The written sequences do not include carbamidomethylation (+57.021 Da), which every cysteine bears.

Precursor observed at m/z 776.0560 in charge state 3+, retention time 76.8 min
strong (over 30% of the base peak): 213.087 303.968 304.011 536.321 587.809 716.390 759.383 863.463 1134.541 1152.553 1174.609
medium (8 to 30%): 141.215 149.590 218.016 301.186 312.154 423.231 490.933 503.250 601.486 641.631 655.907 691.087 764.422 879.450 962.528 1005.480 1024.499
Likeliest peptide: ATLHIVEDGSEPDVFSNTLGPK
Certainty: 0.90
Modified residues: none
Formula: C102H160N26O36
Share of listed intensity explained: 67%
Cleavages seen: 9 of 21
Protein match: Macrophage-capping protein (scinla, A0JMJ1)
Precursor neutral mass: 2325.146 Da
Order taken from the database: A1-H4, V6-E7, G9-E11, P12-D13, S16-L19, G20-K22
Fragment ions: {"y3": 301.186, "y7": 716.390, "y8": 863.463, "y9": 962.528, "y11": 1174.609, "y11^2": 587.809, "b4": 423.231, "b5": 536.321, "b7": 764.422, "b8": 879.450, "b11": 1152.553, "b10-H2O^2": 503.250, "b11-H2O": 1134.541, "PD internal": 213.087, "PDV internal": 312.154}

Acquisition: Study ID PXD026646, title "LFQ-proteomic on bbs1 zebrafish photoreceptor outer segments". The sample originates from Danio rerio. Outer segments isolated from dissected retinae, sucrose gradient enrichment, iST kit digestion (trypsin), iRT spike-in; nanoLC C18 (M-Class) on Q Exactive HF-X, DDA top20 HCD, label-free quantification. Experimental condition: material: photoreceptor outer segments (retina); genotype: wild type sibling; time: adult, 5 months; extract: sucrose gradient enriched outer segments. Protease for the digest: trypsin. The fragmentation method was HCD.